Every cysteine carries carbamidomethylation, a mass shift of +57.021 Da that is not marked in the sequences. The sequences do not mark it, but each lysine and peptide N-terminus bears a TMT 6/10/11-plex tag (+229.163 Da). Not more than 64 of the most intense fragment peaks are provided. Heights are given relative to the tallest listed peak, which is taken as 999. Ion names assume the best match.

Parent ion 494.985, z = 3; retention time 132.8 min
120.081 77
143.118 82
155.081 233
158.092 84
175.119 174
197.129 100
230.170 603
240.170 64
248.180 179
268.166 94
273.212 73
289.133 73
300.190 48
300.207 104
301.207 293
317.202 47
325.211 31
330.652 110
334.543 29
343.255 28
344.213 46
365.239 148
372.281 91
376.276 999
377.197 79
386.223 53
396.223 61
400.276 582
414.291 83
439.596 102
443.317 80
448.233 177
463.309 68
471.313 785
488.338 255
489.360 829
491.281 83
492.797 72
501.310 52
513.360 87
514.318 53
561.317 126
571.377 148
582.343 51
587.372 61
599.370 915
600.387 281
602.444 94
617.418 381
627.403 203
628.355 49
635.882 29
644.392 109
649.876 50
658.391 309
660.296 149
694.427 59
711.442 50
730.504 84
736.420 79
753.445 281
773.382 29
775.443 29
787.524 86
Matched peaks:
| m/z | ion |
|---|---|
| 376.276 | y1 |
| 489.360 | y2 |
| 617.418 | y3 |
| 730.504 | y4 |
| 787.524 | y5 |
| 301.207 | b1 |
| 400.276 | b2 |
| 471.313 | b3 |
| 599.370 | b4 |
| 753.445 | b6 |
| 600.387 | y3-17 |
| 582.343 | b4-17 |
| 736.420 | b6-17 |
| 273.212 | a1 |
| 372.281 | a2 |
| 443.317 | a3 |
| 571.377 | a4 |
| 155.081 | PG internal |
| 268.166 | PGL internal |
| 396.223 | VAQP internal |
| 230.170 | cleaved tag |
Assignment: AVAQPGLQLK
Certainty: secure
Mods: only the fixed ones
Calculated monoisotopic mass: 1481.9335 Da
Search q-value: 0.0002
Source protein: Thrombospondin-3 (THBS3, P49746)
Observed mass: 1481.933 Da
Residues whose order the peaks leave open: none

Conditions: The biological material was derived from Homo sapiens. Enzyme: trypsin. How were the spectra acquired? On Q Exactive, using HCD.